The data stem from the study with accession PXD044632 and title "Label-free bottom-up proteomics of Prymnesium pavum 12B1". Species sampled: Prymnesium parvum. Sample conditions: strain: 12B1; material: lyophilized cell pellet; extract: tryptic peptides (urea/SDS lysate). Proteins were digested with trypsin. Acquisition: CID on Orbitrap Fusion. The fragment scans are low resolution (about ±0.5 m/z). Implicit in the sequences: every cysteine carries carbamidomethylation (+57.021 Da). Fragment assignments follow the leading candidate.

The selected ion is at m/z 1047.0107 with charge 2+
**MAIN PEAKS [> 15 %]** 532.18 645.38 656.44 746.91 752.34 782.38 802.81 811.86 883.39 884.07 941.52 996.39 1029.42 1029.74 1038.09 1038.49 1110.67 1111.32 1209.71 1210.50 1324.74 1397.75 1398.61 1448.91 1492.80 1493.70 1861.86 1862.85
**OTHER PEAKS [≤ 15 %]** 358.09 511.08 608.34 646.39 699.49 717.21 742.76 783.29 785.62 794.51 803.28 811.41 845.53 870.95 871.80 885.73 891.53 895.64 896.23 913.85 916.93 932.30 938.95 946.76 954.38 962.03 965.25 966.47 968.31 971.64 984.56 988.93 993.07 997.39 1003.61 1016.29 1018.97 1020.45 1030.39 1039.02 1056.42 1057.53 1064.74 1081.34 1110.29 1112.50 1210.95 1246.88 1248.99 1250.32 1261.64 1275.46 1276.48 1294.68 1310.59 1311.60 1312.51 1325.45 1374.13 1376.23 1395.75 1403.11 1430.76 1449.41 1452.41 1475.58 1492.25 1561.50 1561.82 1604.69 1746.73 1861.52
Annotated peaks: y5 = 532.18, y6 +I = 645.38, y7 +H = 782.38, y8 +L = 895.64, y9 +T = 996.39, y10 +N = 1110.67, y11 +V = 1209.71, y12 +D = 1324.74, y13 +A = 1395.75, y14 +P = 1492.80, y14 2+ = 746.91, y15 2+ +E = 811.41, y17 2+ +GS = 883.39, b14 = 1448.91, b15 +I = 1561.82, b17 +NA = 1746.73, b18 +D = 1861.86, y15-NH3 = 1604.69, b13-NH3 = 1294.68, b14-H2O = 1430.76, precursor-H2O 2+ = 1038.49, y6 M+1 = 646.39, y7 M+1 = 783.29, y9 M+1 = 997.39, y14 M+1 = 1493.70
First choice: IVDGSEPADVNTLHINADGR, 0.99
Formula: C87H141N27O33 | Calculated monoisotopic mass: 2092.0185 Da | Share of listed intensity explained: 45% | Cleavages seen: 14 of 19 | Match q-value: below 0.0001 | From protein: Cilia- and flagella-associated protein 52 (AB1Y20_020714, A0AB34JYV6) | Position in protein: 549-568 | Organism: Prymnesium parvum | Neutral mass: 2092.007 Da | Order not fixed by the main ion series: I1-D3, G4-S5, N16-A17, G19-R20